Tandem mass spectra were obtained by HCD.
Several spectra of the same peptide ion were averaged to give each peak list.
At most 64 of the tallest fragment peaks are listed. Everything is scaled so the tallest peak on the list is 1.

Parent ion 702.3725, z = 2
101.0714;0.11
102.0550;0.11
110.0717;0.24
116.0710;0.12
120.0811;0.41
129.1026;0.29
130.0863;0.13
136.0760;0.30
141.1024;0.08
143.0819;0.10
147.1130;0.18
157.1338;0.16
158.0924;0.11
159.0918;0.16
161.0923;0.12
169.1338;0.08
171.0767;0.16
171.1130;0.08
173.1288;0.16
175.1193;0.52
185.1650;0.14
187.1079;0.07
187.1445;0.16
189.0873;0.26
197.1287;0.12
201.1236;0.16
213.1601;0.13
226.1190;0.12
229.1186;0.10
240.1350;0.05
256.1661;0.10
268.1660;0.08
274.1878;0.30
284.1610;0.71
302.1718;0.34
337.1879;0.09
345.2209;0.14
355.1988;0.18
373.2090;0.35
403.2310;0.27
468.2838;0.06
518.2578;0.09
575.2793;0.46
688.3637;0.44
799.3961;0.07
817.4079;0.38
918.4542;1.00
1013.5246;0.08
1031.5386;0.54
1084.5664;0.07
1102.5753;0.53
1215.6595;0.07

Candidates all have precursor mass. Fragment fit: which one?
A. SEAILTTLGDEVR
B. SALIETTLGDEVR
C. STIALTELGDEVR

C, peptide STIALTELGDEVR. Matched b and y ions per candidate: 6 for A, 6 for B and 14 for C.

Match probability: 99%
Ion assignments:
Imm-E 102.0550
y1-NH3 158.0924
a2 161.0923
b2-H2O 171.0767
int(LG) 171.1130
y1 175.1193
b2 189.0873
int(EV-CO) 201.1236
int(EV) 229.1186
y2 274.1878
b3-H2O 284.1610
b3 302.1718
b4-H2O 355.1988
b4 373.2090
y3 403.2310
b5-H2O 468.2838
y4 518.2578
y5 575.2793
y6 688.3637
y7-H2O 799.3961
y7 817.4079
y8 918.4542
y9-H2O 1013.5246
y9 1031.5386
y10-H2O 1084.5664
y10 1102.5753
y11 1215.6595